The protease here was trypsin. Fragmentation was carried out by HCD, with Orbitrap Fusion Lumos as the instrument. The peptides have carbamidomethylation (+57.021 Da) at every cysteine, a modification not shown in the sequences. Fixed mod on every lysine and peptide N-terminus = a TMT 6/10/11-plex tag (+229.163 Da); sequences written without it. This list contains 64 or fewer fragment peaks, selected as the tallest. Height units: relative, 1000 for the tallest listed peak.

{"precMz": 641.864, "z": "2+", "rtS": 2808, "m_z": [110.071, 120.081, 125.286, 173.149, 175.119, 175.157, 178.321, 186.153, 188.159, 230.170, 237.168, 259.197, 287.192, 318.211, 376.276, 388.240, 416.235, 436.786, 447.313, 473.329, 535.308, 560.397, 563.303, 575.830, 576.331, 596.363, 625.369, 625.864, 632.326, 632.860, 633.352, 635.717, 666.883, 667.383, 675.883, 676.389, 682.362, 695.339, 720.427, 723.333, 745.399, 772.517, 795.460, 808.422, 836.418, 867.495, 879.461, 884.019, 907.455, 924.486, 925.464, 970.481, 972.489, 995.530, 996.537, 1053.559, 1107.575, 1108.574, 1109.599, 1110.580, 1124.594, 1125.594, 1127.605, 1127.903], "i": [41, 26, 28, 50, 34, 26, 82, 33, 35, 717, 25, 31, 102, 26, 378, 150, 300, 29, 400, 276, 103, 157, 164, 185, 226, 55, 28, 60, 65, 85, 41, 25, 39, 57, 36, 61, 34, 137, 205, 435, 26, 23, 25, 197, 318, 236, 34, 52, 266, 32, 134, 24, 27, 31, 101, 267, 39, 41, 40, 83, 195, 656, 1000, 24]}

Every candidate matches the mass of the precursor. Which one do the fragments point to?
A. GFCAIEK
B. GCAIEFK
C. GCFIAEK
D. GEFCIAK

It's D: GEFCIAK. Number of matched b and y ions: 4 for A, 4 for B, 4 for C and 12 for D.

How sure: very high, 99%
Fragment matches: y1 (376.276); y2 (447.313); y3 (560.397); y4 (720.427); y5 (867.495); y6 (996.537); b1 (287.192); b2 (416.235); b3 (563.303); b4 (723.333); b5 (836.418); b6 (907.455); a1 (259.197); a2 (388.240); a3 (535.308); a4 (695.339); a5 (808.422); a6 (879.461); prec-H2O 2+ (632.860); prec-NH3 2+ (633.352); imm. F (120.081); cleaved tag (230.170)